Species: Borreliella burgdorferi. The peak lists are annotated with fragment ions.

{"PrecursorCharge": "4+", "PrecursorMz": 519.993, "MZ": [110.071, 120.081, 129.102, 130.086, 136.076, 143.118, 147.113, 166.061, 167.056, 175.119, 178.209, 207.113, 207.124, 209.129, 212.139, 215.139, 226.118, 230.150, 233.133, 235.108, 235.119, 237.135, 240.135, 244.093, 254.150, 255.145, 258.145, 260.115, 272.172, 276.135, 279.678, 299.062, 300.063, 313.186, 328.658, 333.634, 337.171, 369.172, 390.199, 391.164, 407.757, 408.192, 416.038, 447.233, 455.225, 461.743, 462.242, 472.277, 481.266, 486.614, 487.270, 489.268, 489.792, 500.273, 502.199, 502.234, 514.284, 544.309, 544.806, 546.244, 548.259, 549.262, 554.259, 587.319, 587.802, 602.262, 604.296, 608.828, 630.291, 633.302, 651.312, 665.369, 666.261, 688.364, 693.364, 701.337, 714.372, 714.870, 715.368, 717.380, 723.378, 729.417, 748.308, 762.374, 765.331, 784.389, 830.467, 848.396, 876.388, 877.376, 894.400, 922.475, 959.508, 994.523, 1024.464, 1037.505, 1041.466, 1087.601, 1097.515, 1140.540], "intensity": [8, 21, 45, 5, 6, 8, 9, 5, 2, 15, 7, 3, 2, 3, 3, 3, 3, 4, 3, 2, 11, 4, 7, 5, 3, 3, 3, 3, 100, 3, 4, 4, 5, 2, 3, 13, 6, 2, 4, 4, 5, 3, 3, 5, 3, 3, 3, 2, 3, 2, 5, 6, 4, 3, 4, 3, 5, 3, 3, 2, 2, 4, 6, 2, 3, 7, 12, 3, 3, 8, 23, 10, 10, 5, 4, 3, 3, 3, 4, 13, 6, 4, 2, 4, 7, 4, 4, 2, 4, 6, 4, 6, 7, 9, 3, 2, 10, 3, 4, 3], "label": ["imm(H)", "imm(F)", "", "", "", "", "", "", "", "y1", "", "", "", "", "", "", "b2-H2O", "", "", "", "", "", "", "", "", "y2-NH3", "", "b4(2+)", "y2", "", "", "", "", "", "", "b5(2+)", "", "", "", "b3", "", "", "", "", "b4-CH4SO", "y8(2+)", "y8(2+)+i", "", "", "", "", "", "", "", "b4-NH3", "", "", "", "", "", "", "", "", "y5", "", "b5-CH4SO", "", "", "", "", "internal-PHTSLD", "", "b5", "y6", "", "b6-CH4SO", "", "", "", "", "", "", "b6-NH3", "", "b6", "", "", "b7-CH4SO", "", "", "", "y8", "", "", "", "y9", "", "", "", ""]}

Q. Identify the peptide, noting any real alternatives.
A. KDM(+15.99)QM(+15.99)VFQDPHTSLDPR
Certainty: secure, 99%
Lower-ranked matches: -

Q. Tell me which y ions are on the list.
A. y1, y2, y5, y6, y8 and y9.